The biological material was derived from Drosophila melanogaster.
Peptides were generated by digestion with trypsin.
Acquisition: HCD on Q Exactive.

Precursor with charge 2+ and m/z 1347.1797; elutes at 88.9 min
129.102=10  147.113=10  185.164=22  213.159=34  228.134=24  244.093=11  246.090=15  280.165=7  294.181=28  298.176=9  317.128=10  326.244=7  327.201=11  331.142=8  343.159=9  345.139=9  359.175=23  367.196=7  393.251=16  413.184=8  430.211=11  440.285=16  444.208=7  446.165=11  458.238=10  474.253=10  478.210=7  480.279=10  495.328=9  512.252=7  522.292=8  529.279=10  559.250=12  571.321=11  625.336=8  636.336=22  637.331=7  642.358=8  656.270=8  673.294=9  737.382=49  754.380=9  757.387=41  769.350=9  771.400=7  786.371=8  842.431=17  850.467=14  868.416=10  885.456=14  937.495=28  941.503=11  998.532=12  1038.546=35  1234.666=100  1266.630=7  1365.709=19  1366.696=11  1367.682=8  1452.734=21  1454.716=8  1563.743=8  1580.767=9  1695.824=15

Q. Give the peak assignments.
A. 147.113 y1 | 294.181 y2 | 393.251 y3 | 522.292 y4 | 636.336 y5 | 737.382 y6 | 850.467 y7 | 937.495 y8 | 1038.546 y9 | 1234.666 y11 | 1365.709 y12 | 1452.734 y13 | 1695.824 y15 | 213.159 b2 | 326.244 b3 | 440.285 b4 | 571.321 b5 | 642.358 b6 | 771.400 b7 | 885.456 b8 | 998.532 b9 | 129.102 y1-H2O | 625.336 b6-NH3 | 754.380 b7-NH3 | 868.416 b8-NH3 | 185.164 a2 | 228.134 int(LN) | 244.093 int(EN) | 246.090 int(NM) | 280.165 int(PVT-H2O) | 298.176 int(PVT) | 317.128 int(NMA) | 327.201 int(VLN) | 343.159 int(NLD) | 345.139 int(TNE) | 359.175 int(LNM) | 430.211 int(LNMA) | 444.208 int(LDQS)

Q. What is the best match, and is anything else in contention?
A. LVLNMAENLDQSMPVTSITNEVFK (99%)